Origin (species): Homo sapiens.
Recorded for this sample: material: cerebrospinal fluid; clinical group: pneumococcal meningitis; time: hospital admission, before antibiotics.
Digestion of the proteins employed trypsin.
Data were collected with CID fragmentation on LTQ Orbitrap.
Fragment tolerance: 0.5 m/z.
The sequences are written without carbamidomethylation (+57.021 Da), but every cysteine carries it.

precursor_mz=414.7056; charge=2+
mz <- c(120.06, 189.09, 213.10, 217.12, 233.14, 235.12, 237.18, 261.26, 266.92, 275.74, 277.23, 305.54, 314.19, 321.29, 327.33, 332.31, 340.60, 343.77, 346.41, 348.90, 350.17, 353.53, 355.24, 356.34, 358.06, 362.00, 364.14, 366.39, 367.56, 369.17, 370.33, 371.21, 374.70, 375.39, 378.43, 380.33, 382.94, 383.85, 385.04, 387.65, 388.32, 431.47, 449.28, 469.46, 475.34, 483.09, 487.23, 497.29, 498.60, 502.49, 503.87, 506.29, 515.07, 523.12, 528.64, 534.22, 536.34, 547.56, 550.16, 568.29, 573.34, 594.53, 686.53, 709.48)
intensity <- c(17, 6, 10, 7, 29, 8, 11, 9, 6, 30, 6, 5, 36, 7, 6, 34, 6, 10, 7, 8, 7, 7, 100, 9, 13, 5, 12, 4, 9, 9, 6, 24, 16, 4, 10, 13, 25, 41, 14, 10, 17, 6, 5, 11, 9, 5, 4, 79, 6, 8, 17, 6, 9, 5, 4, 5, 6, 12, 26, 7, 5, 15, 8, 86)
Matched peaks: y2 235.12, y3 332.31, y5 568.29, b2 261.26, b4 497.29, b5 594.53, b6 709.48, b6++ 355.24, y2-H2O 217.12, y3-H2O 314.19, b3-H2O 380.33, a2 233.14
ID: FLHVPDT
Probability correct: 95%
PTMs: none; Theoretical neutral mass: 827.4178 Da; Mass error: -25.4 ppm; Explained intensity: 44%; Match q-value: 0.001; Species: Homo sapiens; Observed mass: 827.397 Da; Order not shown by the fragments: F1-L2, H3-V4